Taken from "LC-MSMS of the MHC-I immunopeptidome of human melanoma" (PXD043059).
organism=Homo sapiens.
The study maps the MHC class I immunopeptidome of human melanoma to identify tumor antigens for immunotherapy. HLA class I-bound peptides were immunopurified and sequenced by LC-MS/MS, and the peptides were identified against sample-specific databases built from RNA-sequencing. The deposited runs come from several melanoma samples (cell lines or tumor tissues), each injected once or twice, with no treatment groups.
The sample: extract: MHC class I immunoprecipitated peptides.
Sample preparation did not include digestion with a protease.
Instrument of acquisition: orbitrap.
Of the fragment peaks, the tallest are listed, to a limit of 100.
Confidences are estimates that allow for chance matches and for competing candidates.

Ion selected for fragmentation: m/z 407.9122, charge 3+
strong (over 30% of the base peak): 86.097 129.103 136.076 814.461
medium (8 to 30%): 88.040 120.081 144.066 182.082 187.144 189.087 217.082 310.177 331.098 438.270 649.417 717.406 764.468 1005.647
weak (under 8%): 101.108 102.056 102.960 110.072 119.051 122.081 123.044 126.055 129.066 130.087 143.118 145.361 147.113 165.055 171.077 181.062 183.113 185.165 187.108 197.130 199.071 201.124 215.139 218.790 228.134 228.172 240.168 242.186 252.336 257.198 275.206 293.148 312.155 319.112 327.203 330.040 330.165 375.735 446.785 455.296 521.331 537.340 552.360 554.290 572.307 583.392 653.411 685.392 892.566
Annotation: y1 = 182.082 | y2 = 310.177 | y3 = 438.270 | y4 = 537.340 | y6 = 764.468 | y7 = 892.566 | y7^2 = 446.785 | y8 = 1005.647 | b2 = 217.082 | b3 = 330.165 | b5 = 572.307 | b6 = 685.392 | y2-NH3 = 293.148 | b2-H2O = 199.071 | b3-H2O = 312.155 | b5-H2O = 554.290 | a1 = 88.040 | a2 = 189.087 | internal TI-CO = 187.144 | internal TI-H2O = 197.130 | internal TI = 215.139 | internal NL = 228.134 | internal VK = 228.172 | internal IK = 242.186 | internal KK = 257.198 | internal NLV = 327.203 | internal KNLV = 455.296 | L/I immonium = 86.097 | K immonium = 101.108 | Y immonium = 136.076
Candidates:
* DTIKNLVKKY | 0.99
Mods: none
Elemental formula: C56H96N14O16
Precursor error: +1.6 ppm
Intensity explained: 51%
Bonds covered: 8 of 9
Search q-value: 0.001
Protein: Endoplasmin (HSP90B1, P14625)
Residues: 262-271
Stretches of unproven order: D1-T2